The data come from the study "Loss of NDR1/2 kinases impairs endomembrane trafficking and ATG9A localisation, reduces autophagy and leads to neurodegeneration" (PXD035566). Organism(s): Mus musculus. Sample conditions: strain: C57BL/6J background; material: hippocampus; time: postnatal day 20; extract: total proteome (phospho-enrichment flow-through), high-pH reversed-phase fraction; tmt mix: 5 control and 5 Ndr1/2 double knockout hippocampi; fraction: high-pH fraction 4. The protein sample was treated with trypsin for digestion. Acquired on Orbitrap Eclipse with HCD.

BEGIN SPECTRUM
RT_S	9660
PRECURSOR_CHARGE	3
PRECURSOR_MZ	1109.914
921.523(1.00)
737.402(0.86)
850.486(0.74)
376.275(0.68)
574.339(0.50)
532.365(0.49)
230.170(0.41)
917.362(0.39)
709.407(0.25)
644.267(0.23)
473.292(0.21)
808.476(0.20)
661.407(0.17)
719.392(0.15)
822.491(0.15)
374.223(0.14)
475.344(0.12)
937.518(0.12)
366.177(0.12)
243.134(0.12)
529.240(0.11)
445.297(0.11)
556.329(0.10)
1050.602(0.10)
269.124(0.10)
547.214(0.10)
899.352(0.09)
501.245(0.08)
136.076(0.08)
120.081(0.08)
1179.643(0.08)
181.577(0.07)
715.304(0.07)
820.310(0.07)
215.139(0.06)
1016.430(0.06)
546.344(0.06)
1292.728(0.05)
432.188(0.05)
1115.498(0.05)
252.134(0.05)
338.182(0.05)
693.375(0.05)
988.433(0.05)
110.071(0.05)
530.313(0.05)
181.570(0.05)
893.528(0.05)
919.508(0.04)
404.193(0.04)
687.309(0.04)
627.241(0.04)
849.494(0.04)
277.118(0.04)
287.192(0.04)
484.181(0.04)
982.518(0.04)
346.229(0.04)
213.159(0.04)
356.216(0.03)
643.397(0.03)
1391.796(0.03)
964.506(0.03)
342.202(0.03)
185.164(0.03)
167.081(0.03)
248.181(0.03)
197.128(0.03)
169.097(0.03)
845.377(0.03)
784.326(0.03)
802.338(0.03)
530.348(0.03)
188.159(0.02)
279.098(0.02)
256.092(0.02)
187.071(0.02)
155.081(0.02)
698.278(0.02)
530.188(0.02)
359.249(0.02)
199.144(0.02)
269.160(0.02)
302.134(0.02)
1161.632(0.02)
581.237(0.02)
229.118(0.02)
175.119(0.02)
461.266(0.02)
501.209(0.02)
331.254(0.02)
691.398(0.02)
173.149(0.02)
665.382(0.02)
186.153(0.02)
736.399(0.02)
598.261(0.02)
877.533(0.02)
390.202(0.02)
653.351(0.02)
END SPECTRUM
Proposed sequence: (+229.16)-GSVTYIAPPGNYDASDVVLELEFEGVK(+229.16) [99%]
PTMs: a TMT 6/10/11-plex tag on the N-terminus and a TMT 6/10/11-plex tag on K27
Monoisotopic mass: 3326.7328 Da
Cleavages seen: 17 of 26
Source protein: V-type proton ATPase catalytic subunit A (Atp6v1a, P50516)
Order not shown by the fragments: P8-V17
Fragment annotation: 120.08 = imm. F, 136.08 = imm. Y, 155.08 = int. PG, 169.10 = int. AP, 185.16 = int. VL-CO, 187.07 = int. DA, 199.14 = int. VV, 213.16 = int. VL, 215.14 = int. LE-CO, 230.17 = whole tag, 243.13 = int. LE, 252.13 = int. PPG, 269.12 = int. PGN, 277.12 = int. EF, 279.10 = int. YD, 287.19 = b1+, 302.13 = int. SDV, 342.20 = int. VLE, 346.23 = a2+, 356.22 = b2-H2O+, 359.25 = y1-NH3+, 366.18 = int. PPGN, 374.22 = b2+, 376.28 = y1+, 390.20 = int. LEF, 432.19 = int. PGNY, 445.30 = a3+, 473.29 = b3+, 475.34 = y2+, 529.24 = int. PPGNY, 532.37 = y3+, 546.34 = a4+, 547.21 = int. PGNYD, 556.33 = b4-H2O+, 574.34 = b4+, 643.40 = y4-H2O+, 644.27 = int. PPGNYD, 661.41 = y4+, 709.41 = a5+, 719.39 = b5-H2O+, 737.40 = b5+, 808.48 = y5+, 822.49 = a6+, 850.49 = b6+, 893.53 = a7+, 919.51 = y6-H2O+, 921.52 = b7+, 937.52 = y6+, 1050.60 = y7+, 1161.63 = y8-H2O+, 1179.64 = y8+, 1292.73 = y9+, 1391.80 = y10+